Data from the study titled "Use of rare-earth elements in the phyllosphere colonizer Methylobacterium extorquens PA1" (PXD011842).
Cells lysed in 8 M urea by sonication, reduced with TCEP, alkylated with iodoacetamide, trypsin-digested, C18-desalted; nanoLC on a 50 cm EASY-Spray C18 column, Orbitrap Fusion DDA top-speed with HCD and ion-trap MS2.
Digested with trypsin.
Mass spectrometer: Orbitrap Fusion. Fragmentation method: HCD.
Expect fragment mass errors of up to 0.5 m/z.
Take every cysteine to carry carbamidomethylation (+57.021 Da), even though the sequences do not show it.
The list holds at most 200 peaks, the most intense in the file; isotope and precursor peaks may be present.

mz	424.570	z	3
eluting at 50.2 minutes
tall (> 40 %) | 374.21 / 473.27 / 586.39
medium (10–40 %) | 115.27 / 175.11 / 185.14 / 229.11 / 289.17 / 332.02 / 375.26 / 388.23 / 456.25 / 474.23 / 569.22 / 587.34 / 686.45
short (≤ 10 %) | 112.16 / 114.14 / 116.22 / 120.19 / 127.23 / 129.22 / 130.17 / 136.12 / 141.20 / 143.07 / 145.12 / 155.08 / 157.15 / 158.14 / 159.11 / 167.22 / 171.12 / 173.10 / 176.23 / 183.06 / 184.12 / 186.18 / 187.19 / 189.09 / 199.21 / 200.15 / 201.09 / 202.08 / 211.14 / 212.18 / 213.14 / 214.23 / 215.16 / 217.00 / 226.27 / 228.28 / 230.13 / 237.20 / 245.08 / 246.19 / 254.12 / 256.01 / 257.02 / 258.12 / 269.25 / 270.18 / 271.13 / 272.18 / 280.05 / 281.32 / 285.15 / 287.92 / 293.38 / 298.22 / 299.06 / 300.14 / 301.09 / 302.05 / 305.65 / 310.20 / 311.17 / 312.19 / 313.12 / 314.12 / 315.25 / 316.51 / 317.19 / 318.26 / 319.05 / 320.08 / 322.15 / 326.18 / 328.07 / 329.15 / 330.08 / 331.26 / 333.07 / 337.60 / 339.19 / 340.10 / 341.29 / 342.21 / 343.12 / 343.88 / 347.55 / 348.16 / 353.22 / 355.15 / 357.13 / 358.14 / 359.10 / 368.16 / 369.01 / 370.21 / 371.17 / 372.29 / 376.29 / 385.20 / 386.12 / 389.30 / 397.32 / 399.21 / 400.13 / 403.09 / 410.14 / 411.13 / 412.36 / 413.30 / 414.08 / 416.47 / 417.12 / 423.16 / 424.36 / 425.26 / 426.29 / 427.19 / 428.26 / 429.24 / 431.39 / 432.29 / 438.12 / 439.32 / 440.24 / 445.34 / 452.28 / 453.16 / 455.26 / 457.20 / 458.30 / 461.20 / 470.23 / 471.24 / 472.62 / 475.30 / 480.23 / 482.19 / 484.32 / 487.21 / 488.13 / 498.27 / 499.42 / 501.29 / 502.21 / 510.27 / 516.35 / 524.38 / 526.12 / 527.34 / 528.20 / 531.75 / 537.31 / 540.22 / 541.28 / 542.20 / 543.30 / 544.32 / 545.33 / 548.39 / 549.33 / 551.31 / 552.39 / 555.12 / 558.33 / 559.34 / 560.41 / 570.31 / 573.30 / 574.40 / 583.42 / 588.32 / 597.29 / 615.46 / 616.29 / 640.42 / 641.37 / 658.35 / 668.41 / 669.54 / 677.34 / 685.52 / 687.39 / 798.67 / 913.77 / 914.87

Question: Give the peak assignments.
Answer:
- y(1) +R, 175.11
- y(3) +AA, 317.19
- y(4) +G, 374.21
- y(5) +V, 473.27
- y(6) +I, 586.39
- y(7) +V, 685.52
- b(2) +AA, 143.07
- b(7), 686.45
- y(2)-NH3, 229.11
- y(4)-NH3, 357.13
- b(3)-NH3, 213.14
- b(6)-H2O, 569.22
- y(5)-NH3 or b(5)-H2O, 456.25
- y(4) 13C, 375.26
- b(6)-H2O 13C, 570.31
- b(7) 13C, 687.39

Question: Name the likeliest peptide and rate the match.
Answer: AASEDIVIVGAAR
Assignment confidence: very strong, 99%

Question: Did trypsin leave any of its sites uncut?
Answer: None.

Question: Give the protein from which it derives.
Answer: Beta-ketothiolase (KEC54_19050, A0AAX3WAP5), residues 2 to 14; it is shared, with other genes numbering 1.

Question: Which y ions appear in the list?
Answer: y1, y3, y4, y5, y6 and y7.